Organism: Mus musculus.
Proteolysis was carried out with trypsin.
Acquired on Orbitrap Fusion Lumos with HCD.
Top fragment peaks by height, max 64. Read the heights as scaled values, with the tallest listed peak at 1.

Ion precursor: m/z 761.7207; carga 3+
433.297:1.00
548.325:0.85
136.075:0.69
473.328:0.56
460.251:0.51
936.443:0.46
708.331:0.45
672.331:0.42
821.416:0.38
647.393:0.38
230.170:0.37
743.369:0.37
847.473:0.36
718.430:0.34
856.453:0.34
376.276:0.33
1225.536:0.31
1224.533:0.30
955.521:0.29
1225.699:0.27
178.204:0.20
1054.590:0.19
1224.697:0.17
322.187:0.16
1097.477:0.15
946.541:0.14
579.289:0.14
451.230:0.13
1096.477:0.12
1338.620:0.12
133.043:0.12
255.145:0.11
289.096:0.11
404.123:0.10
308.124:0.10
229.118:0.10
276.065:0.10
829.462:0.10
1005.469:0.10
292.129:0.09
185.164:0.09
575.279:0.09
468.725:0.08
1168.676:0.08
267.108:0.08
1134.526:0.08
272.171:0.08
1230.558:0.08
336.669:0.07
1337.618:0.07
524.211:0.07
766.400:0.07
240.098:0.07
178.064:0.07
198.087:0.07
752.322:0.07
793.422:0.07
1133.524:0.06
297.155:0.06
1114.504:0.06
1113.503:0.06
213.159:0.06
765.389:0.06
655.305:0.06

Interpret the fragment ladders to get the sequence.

Charge 3+ and m/z 761.7207 put the neutral mass of the precursor at 2282.140 Da.

Reading from the C-terminal end, the y series starts at water plus a proton (19.018):
y1 376.276: +357.258 = K(+229.16)
y2 433.297: +57.021 = G
y3 548.325: +115.028 = D
y4 647.393: +99.068 = V
y5 718.430: +71.037 = A
y6 847.473: +129.043 = E
y7 946.541: +99.068 = V
Between the last y ion and the whole peptide (MH+): 1336.61 = residues left unassigned

b ladder, read from the N-terminal end, beginning with a proton (1.007):
b(n) 322.187: +321.180 = residues left unassigned
b(n) 451.230: +129.043 = E
b(n) 579.289: +128.059 = Q
b(n) 708.331: +129.042 = E
b(n) 821.416: +113.085 = L/I
b(n) 936.443: +115.027 = D
b(n) 1096.477: +160.034 = C(+57.02)
b(n) 1224.533: +128.056 = Q
b(n) 1337.618: +113.085 = L/I

What the steps support is <gap 321.180>EQELDC(+57.02)QLVEAVDGK(+229.16); they leave the rest open. L = Leu or Ile.

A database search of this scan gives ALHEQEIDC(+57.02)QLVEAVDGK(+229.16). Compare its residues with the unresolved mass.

ALH weighs 321.180, for the gap of 321.180.
Total: 2282.142 Da calculated, 2282.140 Da from the precursor.

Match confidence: 0.99
Peak identities:
ion	m/z
y1	376.276
y2	433.297
y3	548.325
y4	647.393
y5	718.430
y6	847.473
y7	946.541
b3	322.187
b4	451.230
b5	579.289
b6	708.331
b7	821.416
b8	936.443
b8++	468.725
b9	1096.477
b10	1224.533
b11	1337.618
y6-H2O	829.462
a7	793.422
int. LV-CO	185.164
int. LV	213.159
int. ID	229.118
int. HE	267.108
int. DC(+57.02)	276.065
int. C(+57.02)Q	289.096
int. DC(+57.02)Q	404.123
int. HEQE	524.211
immonium C(cam)	133.043
whole tag	230.170
b9 isotope	1097.477
b10 isotope	1225.536